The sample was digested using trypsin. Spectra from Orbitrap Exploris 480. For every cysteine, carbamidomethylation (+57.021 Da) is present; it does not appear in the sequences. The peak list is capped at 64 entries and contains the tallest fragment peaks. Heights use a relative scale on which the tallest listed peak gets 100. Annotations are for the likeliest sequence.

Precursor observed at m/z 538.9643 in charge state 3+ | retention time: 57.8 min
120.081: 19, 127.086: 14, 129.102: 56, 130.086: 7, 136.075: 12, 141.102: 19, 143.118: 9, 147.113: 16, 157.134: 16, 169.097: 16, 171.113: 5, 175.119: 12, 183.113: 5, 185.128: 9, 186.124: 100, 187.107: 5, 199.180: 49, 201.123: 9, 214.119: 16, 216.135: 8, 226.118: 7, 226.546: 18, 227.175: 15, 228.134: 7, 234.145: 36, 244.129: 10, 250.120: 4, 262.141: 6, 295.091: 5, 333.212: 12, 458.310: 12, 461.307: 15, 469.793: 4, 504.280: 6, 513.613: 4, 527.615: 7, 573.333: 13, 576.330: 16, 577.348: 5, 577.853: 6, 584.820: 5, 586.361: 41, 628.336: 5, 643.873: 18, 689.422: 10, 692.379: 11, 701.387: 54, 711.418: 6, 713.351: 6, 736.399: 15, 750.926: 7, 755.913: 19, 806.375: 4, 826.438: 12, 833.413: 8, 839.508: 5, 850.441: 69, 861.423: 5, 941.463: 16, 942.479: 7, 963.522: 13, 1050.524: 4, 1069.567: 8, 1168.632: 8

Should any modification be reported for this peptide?
No.

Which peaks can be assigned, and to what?
147.113 y1
234.145 y2
333.212 y3
461.307 y4
576.330 y5
689.422 y6
586.361 y10++
643.873 y11++
701.387 y12++
750.926 y13++
214.119 b2
713.351 b6
129.102 y1-H2O
130.086 y1-NH3
216.135 y2-H2O
577.348 y10-H2O++
577.853 y10-NH3++
692.379 y12-H2O++
186.124 a2

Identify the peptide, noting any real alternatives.
NVDDIRNVIDKVSK, probability 99%

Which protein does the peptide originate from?
Type II secretory pathway, component PulD (Ferpe_1676, H9UDZ1), residues 1148 to 1161.

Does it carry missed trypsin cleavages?
Yes, 2; the enzyme did not cut after R6 and K11.